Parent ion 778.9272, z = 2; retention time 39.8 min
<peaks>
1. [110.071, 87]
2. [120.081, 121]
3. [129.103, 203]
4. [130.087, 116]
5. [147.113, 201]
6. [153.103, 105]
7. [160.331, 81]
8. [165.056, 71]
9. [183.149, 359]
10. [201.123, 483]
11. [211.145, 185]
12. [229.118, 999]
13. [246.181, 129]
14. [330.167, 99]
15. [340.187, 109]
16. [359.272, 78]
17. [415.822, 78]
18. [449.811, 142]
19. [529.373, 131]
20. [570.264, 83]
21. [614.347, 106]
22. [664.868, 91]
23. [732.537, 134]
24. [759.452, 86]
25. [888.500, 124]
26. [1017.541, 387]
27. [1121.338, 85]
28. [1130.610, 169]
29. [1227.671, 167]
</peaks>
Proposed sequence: VETPLEETEGIIVK (99%)
Modifications: none
Formula: C69H117N15O25
Theoretical neutral mass: 1555.8345 Da
Precursor error: +3.4 ppm
Intensity explained: 81%
Bond coverage: 10 of 13
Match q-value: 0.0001
Organism: Pyrococcus furiosus
Observed mass: 1555.840 Da
Residues whose order the peaks leave open: V1-E2, T8-E9, G10-I11
Assigned peaks: y1-H2O = 129.103 | y1-NH3 = 130.087 | y1 = 147.113 | int PL-CO = 183.149 | a2 = 201.123 | int PL = 211.145 | b2 = 229.118 | y2 = 246.181 | b3 = 330.167 | int PLE = 340.187 | y3 = 359.272 | y5 = 529.373 | y11^2 = 614.347 | y12^2 = 664.868 | y7 = 759.452 | y8 = 888.500 | y9 = 1017.541 | y10 = 1130.610 | y11 = 1227.671

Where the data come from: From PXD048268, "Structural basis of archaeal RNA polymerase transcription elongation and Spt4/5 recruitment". Organism(s): Pyrococcus furiosus. Sample conditions: material: His-tag affinity eluate from cell lysate; genotype: His-tagged rpoD (RNA polymerase subunit D); treatment: pulldown bait: His-tagged RNA polymerase; time: 12 hours growth; medium: half-strength SME with yeast extract, peptone, pyruvate; setting: 95 °C, anaerobic. Protease: trypsin. For these measurements the instrument was Q Exactive HF.